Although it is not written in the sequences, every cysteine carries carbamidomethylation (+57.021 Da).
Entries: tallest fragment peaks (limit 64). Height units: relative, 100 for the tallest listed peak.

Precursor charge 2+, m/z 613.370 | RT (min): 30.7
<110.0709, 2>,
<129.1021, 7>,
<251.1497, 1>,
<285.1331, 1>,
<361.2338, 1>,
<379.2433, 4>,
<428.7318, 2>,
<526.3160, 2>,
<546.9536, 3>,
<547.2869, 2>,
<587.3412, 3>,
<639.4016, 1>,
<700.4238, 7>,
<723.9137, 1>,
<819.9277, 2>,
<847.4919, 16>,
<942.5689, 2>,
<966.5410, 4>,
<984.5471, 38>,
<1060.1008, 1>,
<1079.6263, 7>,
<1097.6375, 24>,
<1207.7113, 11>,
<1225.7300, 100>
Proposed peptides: {"KLHFIFRHK": "firm"}
Modifications: none | Elemental formula: C60H92N18O10 | Calculated mass: 1224.7244 Da | Intensity explained: 89%
Identified fragments:
mz,ion
587.3412,y4
700.4238,y5
847.4919,y6
984.5471,y7
1097.6375,y8
379.2433,b3
526.3160,b4
639.4016,b5
942.5689,b7
1079.6263,b8
129.1021,y1-H2O
361.2338,b3-H2O
1225.7300,precursor
251.1497,internal LH
285.1331,internal HF
110.0709,immonium H

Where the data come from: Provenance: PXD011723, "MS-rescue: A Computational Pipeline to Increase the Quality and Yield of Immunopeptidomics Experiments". The sample was prepared from Homo sapiens. The peptides were measured without protease digestion. The spectra were recorded on Orbitrap Fusion Lumos.